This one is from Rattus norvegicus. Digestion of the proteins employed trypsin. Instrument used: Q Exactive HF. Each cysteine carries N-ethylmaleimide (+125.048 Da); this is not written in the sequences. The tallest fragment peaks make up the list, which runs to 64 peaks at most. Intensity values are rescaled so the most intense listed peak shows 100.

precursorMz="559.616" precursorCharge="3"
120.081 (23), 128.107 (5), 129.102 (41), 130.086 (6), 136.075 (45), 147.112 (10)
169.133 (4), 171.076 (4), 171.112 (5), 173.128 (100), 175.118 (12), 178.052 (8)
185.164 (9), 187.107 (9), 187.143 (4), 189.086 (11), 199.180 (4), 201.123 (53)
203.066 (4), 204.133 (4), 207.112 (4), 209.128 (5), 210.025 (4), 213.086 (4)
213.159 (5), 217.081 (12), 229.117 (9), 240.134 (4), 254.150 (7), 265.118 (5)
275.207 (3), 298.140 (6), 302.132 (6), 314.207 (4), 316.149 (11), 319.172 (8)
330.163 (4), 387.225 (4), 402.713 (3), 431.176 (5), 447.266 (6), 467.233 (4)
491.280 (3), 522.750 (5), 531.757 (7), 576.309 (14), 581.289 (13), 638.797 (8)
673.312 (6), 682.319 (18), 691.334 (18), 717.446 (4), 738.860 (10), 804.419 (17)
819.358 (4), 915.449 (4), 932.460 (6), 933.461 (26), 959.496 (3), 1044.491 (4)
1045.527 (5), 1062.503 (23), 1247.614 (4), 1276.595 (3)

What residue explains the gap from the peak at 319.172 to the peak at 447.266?
Here the gap is 128.094, a match for lysine (K) with its residue mass of 128.095.

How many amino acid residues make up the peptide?
Residues: 15.

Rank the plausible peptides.
SLLSDVEELDEKGSR
How sure: very strong, 99%

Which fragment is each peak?
175.118 [y1]; 319.172 [y3]; 447.266 [y4]; 576.309 [y5]; 691.334 [y6]; 804.419 [y7]; 402.713 [y7^2+]; 933.461 [y8]; 467.233 [y8^2+]; 1062.503 [y9]; 531.757 [y9^2+]; 581.289 [y10^2+]; 1276.595 [y11]; 638.797 [y11^2+]; 682.319 [y12^2+]; 738.860 [y13^2+]; 201.123 [b2]; 314.207 [b3]; 915.449 [y8-18]; 1044.491 [y9-18]; 522.750 [y9-18^2+]; 673.312 [y12-18^2+]; 173.128 [a2]; 203.066 [internal-SD]; 229.117 [internal-VE]; 298.140 [internal-LSD-18]; 302.132 [internal-SDV]; 316.149 [internal-LSD]; 431.176 [internal-SDVE]

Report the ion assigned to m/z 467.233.
m/z 467.233 is assigned as y8^2+, that is, the last 8 residues (ELDEKGSR), charge 2+.

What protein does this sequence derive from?
Laminin subunit alpha-4 (Lama4, F1LTF8), residues 341 to 355; number of other genes with the same peptide: 1.